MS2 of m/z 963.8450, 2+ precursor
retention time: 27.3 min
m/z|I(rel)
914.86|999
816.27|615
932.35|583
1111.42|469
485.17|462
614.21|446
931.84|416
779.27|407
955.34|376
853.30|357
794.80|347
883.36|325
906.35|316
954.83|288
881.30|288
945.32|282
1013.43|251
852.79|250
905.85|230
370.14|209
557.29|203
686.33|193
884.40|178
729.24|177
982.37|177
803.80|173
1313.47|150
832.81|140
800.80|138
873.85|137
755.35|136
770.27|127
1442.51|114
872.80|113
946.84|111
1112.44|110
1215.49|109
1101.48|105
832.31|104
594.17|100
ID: VEAKEES[+79.9663]EESDEDM[+15.9949]GF
Confidence: 99%
Calculated monoisotopic mass: 1925.6762 Da; Precursor error: -0.4 ppm; Share of listed intensity explained: 80%; Backbone bonds with an ion: 10 of 15; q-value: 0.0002; Measured neutral mass: 1925.675 Da; Termini: one end was not made by the enzyme
Ion assignments: y3 370.14, y4 485.17, y5 614.21, y6 729.24, y7 816.27, y8 945.32, b5 557.29, b6 686.33, b8 982.37, b9 1111.42, b11 1313.47, b12 1442.51, b13^2 779.27, b14^2 852.79, b15^2 881.30, y14-98^2 800.80, b7-98 755.35, b8-98 884.40, b9-98 1013.43, b11-98 1215.49, b13-18^2 770.27, b14-98^2 803.80, b15-98^2 832.31, b15-17^2 872.80, precursor-98^2 914.86, precursor-64^2 931.84, precursor-18^2 954.83, precursor-17^2 955.34, b15-98^2 isotope 832.81, precursor-64^2 isotope 932.35

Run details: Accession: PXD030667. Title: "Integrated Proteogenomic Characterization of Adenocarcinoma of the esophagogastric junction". Sample origin: Homo sapiens. Enzyme: trypsin. Spectrometer: autoflex.